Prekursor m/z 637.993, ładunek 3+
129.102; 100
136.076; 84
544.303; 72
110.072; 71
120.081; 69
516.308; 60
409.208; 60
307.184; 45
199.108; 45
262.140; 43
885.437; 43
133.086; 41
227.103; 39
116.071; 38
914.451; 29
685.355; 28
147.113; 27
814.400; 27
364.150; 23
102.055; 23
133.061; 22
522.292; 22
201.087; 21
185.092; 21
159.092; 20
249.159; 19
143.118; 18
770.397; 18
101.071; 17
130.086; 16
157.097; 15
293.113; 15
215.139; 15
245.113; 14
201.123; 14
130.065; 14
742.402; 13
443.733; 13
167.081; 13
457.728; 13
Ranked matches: {"RKMGAPESGLAEYLFDK": "99%"}
Modifications: none; Calculated mass: 1910.9560 Da; Matched intensity: 70%; Backbone bonds with an ion: 10 of 16; Source protein: Ferritin heavy chain (FTH1, P02794); Residues: 157-173
Fragment assignments:
129.102; 100 "y1-H2O"
136.076; 84 "immonium Y"
544.303; 72 "b5"
110.072; 71 "n/a"
120.081; 69 "immonium F"
516.308; 60 "a5"
409.208; 60 "y3"
307.184; 45 "n/a"
199.108; 45 "int PE-CO"
262.140; 43 "y2"
885.437; 43 "y7"
133.086; 41 "n/a"
227.103; 39 "int PE"
116.071; 38 "n/a"
914.451; 29 "b9"
685.355; 28 "y5"
147.113; 27 "y1"
814.400; 27 "y6"
364.150; 23 "int AEY"
102.055; 23 "immonium E"
133.061; 22 "n/a"
522.292; 22 "y4"
201.087; 21 "int AE"
185.092; 21 "n/a"
159.092; 20 "n/a"
249.159; 19 "n/a"
143.118; 18 "n/a"
770.397; 18 "b7"
101.071; 17 "n/a"
130.086; 16 "y1-NH3"
157.097; 15 "n/a"
293.113; 15 "int EY"
215.139; 15 "n/a"
245.113; 14 "y2-NH3"
201.123; 14 "n/a"
130.065; 14 "n/a"
742.402; 13 "a7"
443.733; 13 "n/a"
167.081; 13 "n/a"
457.728; 13 "b9++"

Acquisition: Sample source (organism): Homo sapiens. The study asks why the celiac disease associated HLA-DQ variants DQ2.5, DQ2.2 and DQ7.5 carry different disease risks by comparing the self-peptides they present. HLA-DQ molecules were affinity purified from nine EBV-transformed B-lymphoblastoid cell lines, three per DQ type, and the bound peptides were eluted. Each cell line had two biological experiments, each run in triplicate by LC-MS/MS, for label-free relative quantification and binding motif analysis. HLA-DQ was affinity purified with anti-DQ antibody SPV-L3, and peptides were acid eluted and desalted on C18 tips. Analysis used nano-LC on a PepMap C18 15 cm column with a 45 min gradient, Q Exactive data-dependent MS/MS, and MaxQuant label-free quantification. Recorded for this sample: strain: EBV-transformed B-lymphoblastoid cell line; material: cells; medium: RPMI with 10% fetal calf serum; extract: HLA-DQ bound peptides, anti-DQ affinity purification and acid elution; method: nano-LC C18, Q Exactive data-dependent acquisition, positive mode. Dissociation method: HCD.